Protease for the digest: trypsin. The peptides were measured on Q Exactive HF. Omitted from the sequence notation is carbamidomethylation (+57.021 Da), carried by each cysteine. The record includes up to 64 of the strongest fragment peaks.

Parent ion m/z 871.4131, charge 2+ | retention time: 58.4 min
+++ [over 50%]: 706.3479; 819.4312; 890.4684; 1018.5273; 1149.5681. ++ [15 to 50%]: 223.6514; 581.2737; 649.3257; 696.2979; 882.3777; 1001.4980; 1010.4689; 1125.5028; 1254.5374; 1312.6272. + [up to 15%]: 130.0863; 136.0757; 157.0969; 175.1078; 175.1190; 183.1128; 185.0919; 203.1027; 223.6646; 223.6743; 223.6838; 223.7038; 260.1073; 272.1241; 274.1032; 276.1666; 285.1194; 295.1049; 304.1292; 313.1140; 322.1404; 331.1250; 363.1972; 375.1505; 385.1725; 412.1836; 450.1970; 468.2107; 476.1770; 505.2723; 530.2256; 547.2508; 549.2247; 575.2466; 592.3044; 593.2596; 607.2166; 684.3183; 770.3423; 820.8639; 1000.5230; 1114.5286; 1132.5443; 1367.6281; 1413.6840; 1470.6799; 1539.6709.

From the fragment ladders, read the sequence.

Precursor m/z 871.4131 at 2+ works out to 1740.812 Da neutral mass.

y series | from C-terminus | start H2O + H+ (19.018):
y1 175.1190: +156.1012 = R
y2 276.1666: +101.0476 = T
y4 505.2723: +229.1057 = a gap that may be Q + T (this step gives no order)
y5 592.3044: +87.0321 = S
y6 649.3257: +57.0213 = G
y7 706.3479: +57.0222 = G
y8 819.4312: +113.0833 = L/I
y9 890.4684: +71.0372 = A
y10 1018.5273: +128.0589 = Q
y11 1149.5681: +131.0408 = M
y12 1312.6272: +163.0591 = Y
y13 1413.6840: +101.0568 = T
Subtract the last y ion from the whole peptide (MH+): 328.13 = unidentified residues

b series from the N-terminal end, starting value H+ (1.007):
b(n) 157.0969: +156.0896 = a gap that may be R, or G + V (this step gives no order)
b(n) 272.1241: +115.0272 = D
b(n) 593.2596: +321.1355 = unidentified residues

Between the cleavages of b 272.1241 and y 1413.6840, by the precursor mass: 57.02 = G

Together the steps give [156.0896 Da]DGTYMQALGGS[229.1057 Da]TR, with each open stretch written as its mass. Each L may be isoleucine.

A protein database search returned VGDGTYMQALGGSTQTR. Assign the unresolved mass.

VG accounts for the 156.0896 gap (calc. 156.090).
TQ accounts for the 229.1057 gap (calc. 229.106).
Its calculated mass is 1740.810 Da, and the precursor gives 1740.812.

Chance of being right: 99%
Peak identities: 175.12 y1 +R | 276.17 y2 +T | 505.27 y4 +TQ | 592.30 y5 +S | 649.33 y6 +G | 706.35 y7 +G | 819.43 y8 +L | 890.47 y9 +A | 1018.53 y10 +Q | 1149.57 y11 +M | 1312.63 y12 +Y | 1413.68 y13 +T | 157.10 b2 +VG | 272.12 b3 +D | 593.26 b6 +GTY | 1000.52 y10-H2O | 1001.50 y10-NH3 | 1132.54 y11-NH3 | 412.18 b5-H2O | 575.25 b6-H2O | 260.11 internal MQ | 274.10 internal DGT | 304.13 internal GTY-H2O | 322.14 internal GTY | 331.13 internal GDGT | 136.08 Imm-Y
Likely co-fragmented peptide: TTGDIEDKWDSMTSR, 2+, precursor 871.39. Ions: 203.10 b2 | 363.20 y3 | 375.15 b4 | 581.27 y5 | 696.30 y6 | 882.38 y7 | 1010.47 y8 | 1125.50 y9 | 1254.54 y10 | 1367.63 y11 | 1539.67 y13